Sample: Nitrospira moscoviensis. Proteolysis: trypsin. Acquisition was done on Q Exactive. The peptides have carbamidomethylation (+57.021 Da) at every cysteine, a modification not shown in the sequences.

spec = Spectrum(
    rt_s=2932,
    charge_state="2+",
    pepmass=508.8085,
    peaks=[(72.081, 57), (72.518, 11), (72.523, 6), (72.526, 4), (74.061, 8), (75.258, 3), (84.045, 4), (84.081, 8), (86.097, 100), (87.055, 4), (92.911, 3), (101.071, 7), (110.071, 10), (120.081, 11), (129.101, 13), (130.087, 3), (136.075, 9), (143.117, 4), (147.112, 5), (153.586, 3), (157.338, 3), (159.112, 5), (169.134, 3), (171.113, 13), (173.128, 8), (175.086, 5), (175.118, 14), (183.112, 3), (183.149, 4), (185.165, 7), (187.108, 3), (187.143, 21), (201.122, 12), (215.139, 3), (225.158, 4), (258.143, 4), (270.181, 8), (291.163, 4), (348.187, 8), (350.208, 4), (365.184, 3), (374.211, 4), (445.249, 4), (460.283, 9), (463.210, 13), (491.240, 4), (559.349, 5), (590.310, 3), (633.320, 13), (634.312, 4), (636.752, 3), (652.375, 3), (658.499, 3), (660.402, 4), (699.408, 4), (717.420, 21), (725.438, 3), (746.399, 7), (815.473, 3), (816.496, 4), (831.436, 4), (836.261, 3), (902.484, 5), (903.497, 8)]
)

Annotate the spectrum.
- 175.118: y1
- 460.283: y4
- 559.349: y5
- 660.402: y6
- 717.420: y7
- 816.496: y8
- 201.122: b2
- 699.408: y7-H2O
- 350.208: y7-H2O 2+
- 183.112: b2-H2O
- 173.128: a2
- 159.112: internal SV-CO
- 187.108: internal SV
- 187.143: internal LT-CO
- 215.139: internal LT
- 258.143: internal VGT
- 72.081: V immonium
- 74.061: T immonium
- 86.097: L/I immonium

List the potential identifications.
#1 LSVGTVLTAR, 0.99

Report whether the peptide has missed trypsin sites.
No site was missed.

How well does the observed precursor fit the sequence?
Calculated m/z 508.8086 implies an error of -0.1 ppm.